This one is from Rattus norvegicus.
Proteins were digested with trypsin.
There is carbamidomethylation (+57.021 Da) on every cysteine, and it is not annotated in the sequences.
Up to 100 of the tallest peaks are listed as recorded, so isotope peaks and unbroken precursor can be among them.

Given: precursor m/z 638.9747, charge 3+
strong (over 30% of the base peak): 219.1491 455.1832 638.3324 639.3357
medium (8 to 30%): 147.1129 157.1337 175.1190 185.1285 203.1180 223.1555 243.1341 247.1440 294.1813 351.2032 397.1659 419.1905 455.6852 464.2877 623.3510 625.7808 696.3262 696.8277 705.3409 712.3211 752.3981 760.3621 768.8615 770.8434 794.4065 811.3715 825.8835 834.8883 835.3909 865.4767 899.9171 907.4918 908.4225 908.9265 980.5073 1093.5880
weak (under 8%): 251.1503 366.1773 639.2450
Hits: {"VFMQHIDVLENSLGFK with a calcium ion in place of two protons (+37.947 Da); the site is not settled": "90%"}
Neutral mass: 1913.902 Da
Ion assignments:
y1	147.1129
y2	294.1813
y3	351.2032
y4	464.2877
y7	794.4065
y8	907.4918
y12^2+	705.3409
y14^2+	834.8883
y15^2+	908.4225
b2	247.1440
b7^2+	455.1832
b10^2+	625.7808
b14^2+	811.3715
y12-NH3^2+	696.8277
y13-H2O^2+	760.3621
y14-H2O^2+	825.8835
y15-NH3^2+	899.9171
a2	219.1491
int. HI-CO	223.1555
int. LE	243.1341
int. HI	251.1503
int. MQH	397.1659
b7^2+ 13C	455.6852
y14^2+ 13C	835.3909
y15^2+ 13C	908.9265